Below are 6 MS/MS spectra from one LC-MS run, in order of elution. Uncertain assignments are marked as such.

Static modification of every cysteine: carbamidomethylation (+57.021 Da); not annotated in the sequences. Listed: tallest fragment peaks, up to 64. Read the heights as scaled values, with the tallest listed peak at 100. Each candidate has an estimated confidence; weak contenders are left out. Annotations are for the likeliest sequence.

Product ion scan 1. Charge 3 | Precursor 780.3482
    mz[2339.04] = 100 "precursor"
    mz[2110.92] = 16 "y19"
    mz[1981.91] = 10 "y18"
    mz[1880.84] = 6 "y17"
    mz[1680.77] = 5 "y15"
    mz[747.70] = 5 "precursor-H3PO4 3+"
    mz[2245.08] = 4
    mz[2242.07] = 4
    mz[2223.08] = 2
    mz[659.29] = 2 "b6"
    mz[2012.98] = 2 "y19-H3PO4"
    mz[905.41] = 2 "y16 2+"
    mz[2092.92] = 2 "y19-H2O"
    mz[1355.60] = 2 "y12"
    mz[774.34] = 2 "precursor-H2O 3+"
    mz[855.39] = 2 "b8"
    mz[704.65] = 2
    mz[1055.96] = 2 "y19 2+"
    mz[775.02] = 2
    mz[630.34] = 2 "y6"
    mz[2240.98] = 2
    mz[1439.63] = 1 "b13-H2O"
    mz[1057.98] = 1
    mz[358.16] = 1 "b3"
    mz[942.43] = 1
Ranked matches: {"VEETAEPVEEKSET[+79.9663]APVAESK": "weak", "VEETAEPVEEKS[+79.9663]ETAPVAESK": "very weak"}
The fragments leave the site open.

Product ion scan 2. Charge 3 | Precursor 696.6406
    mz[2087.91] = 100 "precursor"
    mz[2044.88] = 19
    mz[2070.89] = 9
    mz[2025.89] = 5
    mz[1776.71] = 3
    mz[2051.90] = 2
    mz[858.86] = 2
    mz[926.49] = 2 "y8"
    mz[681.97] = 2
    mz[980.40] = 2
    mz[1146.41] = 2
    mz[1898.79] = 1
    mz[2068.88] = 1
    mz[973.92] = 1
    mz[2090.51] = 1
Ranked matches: {"AAAVHEGVGSETPEEVVPEK with an iron(III) ion in place of three protons (+52.911 Da) (unlocalised)": "weak"}

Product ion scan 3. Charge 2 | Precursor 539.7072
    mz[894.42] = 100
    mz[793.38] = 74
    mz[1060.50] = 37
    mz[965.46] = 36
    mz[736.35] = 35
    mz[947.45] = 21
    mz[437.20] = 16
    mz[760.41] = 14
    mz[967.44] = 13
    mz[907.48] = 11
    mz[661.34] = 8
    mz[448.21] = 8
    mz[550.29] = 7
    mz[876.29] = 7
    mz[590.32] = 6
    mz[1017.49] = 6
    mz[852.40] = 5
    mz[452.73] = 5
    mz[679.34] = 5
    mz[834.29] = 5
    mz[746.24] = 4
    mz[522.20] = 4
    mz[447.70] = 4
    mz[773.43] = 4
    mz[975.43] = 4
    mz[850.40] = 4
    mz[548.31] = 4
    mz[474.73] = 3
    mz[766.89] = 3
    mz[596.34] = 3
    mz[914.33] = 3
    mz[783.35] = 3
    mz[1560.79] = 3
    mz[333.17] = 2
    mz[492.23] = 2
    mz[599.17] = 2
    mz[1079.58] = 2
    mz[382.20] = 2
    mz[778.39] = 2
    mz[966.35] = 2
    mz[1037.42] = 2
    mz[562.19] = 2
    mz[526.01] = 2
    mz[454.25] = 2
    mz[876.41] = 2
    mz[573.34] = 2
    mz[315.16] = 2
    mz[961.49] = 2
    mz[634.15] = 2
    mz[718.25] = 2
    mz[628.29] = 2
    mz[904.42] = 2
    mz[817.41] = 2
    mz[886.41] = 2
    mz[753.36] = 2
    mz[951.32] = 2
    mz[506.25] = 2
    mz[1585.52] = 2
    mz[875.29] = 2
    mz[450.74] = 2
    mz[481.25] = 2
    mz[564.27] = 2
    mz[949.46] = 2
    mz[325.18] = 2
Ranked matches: not identified

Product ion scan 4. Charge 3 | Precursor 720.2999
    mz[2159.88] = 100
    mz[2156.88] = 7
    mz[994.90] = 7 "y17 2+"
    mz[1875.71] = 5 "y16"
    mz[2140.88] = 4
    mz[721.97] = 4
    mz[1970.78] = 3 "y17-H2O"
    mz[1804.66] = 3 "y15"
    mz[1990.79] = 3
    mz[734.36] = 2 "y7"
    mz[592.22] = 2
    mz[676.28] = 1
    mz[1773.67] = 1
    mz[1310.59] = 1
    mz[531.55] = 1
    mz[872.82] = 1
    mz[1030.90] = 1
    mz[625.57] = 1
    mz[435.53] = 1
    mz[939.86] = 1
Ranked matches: {"VALAYDMIDHQDATNVDSK and an iron(III) ion in place of three protons (+52.911 Da), position not fixed by the fragments": "weak"}

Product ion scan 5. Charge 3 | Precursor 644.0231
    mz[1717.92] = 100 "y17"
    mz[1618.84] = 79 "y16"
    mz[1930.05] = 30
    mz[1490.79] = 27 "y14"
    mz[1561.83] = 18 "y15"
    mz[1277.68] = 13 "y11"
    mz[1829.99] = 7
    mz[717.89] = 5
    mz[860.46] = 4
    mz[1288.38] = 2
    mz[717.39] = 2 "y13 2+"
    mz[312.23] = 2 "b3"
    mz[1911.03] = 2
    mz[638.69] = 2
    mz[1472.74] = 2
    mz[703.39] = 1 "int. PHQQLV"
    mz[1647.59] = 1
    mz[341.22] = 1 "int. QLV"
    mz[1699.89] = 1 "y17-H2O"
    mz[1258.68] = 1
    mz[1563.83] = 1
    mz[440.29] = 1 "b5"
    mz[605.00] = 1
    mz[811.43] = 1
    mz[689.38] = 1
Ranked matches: {"VLVGAGGVPHQQLVDLAEK": "strong"}
Modified residues: none

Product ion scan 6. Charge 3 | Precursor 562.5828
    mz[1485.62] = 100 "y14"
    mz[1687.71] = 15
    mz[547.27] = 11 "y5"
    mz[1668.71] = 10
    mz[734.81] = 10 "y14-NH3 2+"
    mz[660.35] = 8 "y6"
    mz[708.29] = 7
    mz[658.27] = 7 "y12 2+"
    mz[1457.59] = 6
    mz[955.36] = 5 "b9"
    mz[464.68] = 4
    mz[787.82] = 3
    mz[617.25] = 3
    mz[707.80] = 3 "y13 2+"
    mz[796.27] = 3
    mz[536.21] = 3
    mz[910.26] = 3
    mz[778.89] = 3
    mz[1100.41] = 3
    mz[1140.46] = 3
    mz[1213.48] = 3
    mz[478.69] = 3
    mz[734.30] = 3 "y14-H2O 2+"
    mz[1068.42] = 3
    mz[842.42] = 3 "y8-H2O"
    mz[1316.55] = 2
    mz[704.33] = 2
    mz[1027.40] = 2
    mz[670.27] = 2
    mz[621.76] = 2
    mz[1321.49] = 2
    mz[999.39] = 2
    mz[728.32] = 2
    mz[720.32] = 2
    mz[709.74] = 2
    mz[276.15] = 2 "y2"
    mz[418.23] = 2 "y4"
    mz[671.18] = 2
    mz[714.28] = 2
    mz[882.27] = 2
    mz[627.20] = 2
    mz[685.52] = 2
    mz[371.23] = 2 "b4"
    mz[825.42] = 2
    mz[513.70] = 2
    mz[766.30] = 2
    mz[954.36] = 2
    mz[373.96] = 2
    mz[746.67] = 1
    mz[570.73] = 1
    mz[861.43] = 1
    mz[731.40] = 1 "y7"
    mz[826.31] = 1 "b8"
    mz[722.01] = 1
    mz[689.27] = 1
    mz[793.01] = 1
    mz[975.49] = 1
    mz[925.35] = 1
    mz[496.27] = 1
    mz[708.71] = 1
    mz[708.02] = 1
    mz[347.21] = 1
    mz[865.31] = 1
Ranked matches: {"SIAVSSIDEALEAAEK with an iron(III) ion in place of three protons (+52.911 Da); the site is not settled": "strong"}

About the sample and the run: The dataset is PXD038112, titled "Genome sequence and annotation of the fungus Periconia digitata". The sample was obtained from Periconia digitata. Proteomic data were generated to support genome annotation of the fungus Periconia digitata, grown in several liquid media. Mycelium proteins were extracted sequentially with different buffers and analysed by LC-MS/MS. The sample: strain: Y3 (CNCM I-4278); material: mycelium. For digestion, trypsin was used. Which instrument? timsTOF Pro.